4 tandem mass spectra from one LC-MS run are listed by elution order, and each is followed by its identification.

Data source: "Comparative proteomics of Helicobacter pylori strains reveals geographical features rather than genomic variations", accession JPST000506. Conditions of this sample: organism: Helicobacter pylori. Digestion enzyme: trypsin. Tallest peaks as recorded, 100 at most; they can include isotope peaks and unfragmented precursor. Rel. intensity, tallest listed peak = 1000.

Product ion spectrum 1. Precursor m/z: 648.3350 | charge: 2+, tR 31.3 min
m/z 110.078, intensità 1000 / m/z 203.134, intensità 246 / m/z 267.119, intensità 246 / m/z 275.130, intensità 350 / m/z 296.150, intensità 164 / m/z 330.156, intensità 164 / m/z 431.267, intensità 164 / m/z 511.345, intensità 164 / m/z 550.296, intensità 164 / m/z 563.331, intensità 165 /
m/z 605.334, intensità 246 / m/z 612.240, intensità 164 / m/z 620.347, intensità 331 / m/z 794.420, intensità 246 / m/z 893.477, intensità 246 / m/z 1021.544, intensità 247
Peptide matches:
1. HHQVSIAFSGGR (90%)
Precursor error: +1.8 ppm | Taxon: Helicobacter pylori | Precursor neutral mass: 1294.655 Da
Fragment annotation: 275.13 = b2; 794.42 = y8; 893.48 = y9; 1021.54 = y10

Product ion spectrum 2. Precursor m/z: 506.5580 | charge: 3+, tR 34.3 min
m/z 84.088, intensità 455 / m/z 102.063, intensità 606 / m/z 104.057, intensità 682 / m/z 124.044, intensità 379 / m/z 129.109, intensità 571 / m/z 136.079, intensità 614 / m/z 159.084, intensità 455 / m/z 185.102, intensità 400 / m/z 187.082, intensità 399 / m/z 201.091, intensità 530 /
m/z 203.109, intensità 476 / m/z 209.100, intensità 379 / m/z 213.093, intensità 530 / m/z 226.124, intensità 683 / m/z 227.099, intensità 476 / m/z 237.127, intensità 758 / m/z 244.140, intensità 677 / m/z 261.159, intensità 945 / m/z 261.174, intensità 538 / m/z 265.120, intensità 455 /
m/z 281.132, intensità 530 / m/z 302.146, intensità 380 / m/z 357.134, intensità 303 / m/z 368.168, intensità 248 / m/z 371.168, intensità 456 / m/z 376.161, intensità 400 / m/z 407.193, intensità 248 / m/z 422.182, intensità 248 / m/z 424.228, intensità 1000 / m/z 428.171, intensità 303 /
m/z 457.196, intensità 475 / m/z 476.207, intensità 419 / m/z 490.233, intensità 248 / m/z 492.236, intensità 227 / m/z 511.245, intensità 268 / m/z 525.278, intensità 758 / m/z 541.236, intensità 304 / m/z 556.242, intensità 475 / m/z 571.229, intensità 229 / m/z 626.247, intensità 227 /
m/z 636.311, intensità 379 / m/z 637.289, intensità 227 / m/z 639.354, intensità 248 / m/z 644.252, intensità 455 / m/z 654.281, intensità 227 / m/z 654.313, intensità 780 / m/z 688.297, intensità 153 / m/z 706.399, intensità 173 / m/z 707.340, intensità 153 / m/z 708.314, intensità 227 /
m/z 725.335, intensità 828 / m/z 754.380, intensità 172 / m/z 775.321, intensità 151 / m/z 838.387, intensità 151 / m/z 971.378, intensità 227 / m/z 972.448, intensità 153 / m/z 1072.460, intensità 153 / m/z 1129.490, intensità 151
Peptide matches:
1. GETTGTDMAETYNK (90%)
Precursor error: +11.2 ppm | Precursor neutral mass: 1516.652 Da
Fragment annotation: 261.16 = y2; 407.19 = y3-NH3; 424.23 = y3; 428.17 = b5-H2O; 525.28 = y4; 556.24 = y10-H2O^2; 636.31 = y5-H2O; 637.29 = y5-NH3; 644.25 = b7-H2O; 654.31 = y5; 707.34 = y6-H2O; 708.31 = y6-NH3; 725.34 = y6; 838.39 = y7-H2O; 1072.46 = y9; 1129.49 = y10

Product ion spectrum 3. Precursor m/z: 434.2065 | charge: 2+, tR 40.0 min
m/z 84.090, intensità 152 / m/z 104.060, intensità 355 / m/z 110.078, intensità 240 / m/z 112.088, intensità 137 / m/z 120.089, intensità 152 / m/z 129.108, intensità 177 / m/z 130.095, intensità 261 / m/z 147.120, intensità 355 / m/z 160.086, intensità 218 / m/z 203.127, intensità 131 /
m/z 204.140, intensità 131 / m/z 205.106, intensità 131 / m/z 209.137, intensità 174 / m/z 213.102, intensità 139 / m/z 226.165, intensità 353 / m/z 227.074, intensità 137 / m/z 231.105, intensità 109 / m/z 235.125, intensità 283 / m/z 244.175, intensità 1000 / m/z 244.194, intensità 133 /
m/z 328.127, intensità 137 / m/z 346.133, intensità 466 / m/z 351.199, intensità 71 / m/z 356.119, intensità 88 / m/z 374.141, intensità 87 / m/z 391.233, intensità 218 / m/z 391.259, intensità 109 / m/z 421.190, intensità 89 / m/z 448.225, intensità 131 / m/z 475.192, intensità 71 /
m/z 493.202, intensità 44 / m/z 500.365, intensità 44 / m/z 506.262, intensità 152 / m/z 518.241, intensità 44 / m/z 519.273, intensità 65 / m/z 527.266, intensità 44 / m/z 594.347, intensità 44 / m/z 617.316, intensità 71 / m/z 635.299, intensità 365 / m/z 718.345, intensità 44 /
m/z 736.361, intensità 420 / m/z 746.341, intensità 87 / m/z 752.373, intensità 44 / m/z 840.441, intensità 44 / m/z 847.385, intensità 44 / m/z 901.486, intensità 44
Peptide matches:
1. MTEDFPK (98%)
Precursor error: +16.2 ppm | Taxon: Helicobacter pylori | Precursor neutral mass: 866.398 Da
Fragment annotation: 391.23 = y3; 506.26 = y4; 635.30 = y5; 718.35 = y6-H2O; 736.36 = y6

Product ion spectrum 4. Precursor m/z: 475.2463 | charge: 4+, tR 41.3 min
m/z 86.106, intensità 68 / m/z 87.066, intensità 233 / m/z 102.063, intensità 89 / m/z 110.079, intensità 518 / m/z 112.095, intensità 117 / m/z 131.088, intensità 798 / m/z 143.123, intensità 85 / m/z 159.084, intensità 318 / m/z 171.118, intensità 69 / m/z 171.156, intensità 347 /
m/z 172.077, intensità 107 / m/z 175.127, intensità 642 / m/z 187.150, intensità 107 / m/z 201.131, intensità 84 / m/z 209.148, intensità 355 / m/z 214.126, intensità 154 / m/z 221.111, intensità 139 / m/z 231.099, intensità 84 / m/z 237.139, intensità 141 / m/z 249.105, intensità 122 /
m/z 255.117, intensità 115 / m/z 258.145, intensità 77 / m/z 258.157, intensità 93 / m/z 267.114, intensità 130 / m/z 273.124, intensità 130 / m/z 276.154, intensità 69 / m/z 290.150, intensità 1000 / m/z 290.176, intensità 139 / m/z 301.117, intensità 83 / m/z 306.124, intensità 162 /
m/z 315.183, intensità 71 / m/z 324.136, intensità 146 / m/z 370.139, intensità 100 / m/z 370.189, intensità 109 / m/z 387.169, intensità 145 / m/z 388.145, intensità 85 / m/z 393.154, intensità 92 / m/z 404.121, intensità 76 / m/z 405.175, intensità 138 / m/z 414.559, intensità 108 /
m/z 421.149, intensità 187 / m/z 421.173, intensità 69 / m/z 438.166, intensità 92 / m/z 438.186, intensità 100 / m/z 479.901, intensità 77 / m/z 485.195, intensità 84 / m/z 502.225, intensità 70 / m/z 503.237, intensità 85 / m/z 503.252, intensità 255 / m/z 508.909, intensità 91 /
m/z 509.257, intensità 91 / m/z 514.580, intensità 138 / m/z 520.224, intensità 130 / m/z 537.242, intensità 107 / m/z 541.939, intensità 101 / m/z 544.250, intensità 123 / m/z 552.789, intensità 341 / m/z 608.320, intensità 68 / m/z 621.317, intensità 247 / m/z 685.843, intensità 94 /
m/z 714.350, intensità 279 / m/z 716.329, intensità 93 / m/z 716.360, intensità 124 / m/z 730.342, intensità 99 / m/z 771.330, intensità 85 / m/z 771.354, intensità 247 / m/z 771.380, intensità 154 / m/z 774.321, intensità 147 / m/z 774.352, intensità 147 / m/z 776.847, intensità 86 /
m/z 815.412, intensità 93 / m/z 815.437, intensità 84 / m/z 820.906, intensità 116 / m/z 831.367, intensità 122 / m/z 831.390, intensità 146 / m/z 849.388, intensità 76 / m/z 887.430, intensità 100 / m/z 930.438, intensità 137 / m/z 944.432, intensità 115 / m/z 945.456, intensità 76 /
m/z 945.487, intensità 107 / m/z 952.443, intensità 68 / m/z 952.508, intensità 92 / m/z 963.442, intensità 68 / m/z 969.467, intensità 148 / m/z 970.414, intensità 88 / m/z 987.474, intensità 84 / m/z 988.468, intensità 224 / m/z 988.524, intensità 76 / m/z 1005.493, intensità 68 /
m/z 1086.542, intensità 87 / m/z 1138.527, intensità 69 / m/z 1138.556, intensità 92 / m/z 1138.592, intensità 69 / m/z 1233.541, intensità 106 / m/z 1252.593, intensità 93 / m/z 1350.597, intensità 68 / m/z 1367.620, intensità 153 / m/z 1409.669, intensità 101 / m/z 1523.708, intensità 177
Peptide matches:
1. SAVVNGEHVTITERDDR (99%)
Precursor error: +14.3 ppm | Precursor neutral mass: 1896.956 Da
Fragment annotation: 258.15 = b3; 273.12 = y2-NH3; 290.15 = y2; 301.12 = internal-NGE; 387.17 = y3-H2O; 388.15 = y3-NH3; 405.18 = y3; 502.23 = internal-TERD; 503.25 = y8^2; 514.58 = y13^3; 544.25 = y4-NH3; 552.79 = y9^2; 621.32 = y10^2; 685.84 = y11^2; 714.35 = y12^2; 771.38 = y13^2; 774.35 = y6-NH3; 820.91 = y14^2; 887.43 = y7-NH3; 987.47 = y8-H2O; 988.47 = y8-NH3; 1005.49 = y8; 1086.54 = y9-H2O; 1409.67 = y12-H2O; 1523.71 = y13-H2O